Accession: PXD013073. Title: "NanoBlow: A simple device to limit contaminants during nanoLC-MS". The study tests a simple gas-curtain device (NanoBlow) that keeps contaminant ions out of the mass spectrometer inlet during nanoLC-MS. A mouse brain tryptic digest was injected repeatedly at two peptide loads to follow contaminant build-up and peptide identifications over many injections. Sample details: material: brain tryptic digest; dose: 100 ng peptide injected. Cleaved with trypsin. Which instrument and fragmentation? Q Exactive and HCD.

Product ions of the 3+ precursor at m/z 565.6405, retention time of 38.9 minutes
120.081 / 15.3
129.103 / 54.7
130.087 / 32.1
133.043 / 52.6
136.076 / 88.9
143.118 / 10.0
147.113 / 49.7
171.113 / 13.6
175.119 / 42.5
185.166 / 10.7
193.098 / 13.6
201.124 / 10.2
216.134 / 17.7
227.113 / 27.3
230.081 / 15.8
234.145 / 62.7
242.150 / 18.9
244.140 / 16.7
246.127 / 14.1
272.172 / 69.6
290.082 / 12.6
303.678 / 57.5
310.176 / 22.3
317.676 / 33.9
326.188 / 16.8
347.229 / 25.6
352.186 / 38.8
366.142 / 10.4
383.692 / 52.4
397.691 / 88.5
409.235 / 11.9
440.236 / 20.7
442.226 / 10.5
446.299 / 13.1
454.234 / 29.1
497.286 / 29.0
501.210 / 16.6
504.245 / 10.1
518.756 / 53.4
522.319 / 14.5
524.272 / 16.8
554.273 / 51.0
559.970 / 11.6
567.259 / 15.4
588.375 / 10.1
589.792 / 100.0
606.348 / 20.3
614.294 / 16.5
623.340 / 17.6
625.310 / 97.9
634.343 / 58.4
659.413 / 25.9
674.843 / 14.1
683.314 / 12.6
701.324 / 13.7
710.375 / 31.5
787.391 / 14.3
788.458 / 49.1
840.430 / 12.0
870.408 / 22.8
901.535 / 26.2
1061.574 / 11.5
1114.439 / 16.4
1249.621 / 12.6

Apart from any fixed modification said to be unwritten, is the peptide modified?
Yes, the peptide bears carbamidomethylation on C7.

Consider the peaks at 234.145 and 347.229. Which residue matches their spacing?
The distance between the peaks is 113.084, which fits the residue mass of leucine or isoleucine (L/I), 113.084.

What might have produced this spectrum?
SRPVGHC(cam)LEAAAVLSK
Probability correct: 0.99

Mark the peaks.
147.113 is y1 | 234.145 is y2 | 347.229 is y3 | 446.299 is y4 | 588.375 is y6 | 659.413 is y7 | 788.458 is y8 | 901.535 is y9 | 1061.574 is y10 | 244.140 is b2 | 497.286 is b5 | 634.343 is b6 | 317.676 is b6++ | 397.691 is b7++ | 454.234 is b8++ | 518.756 is b9++ | 554.273 is b10++ | 589.792 is b11++ | 1249.621 is b12 | 625.310 is b12++ | 674.843 is b13++ | 129.103 is y1-H2O | 130.087 is y1-NH3 | 216.134 is y2-H2O | 227.113 is b2-NH3 | 606.348 is a6 | 559.970 is p-NH3+++ | 143.118 is internal-AV-CO | 171.113 is internal-AV | 201.124 is internal-LS | 242.150 is internal-AAV | 133.043 is imm(C(cam))

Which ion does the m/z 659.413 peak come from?
m/z 659.413 is identified as y7, representing the last 7 residues (AAAVLSK), charge 1+.

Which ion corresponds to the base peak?
You are looking at b11++ at m/z 589.792, which corresponds to the first 11 residues (SRPVGHCLEAA), charge 2+.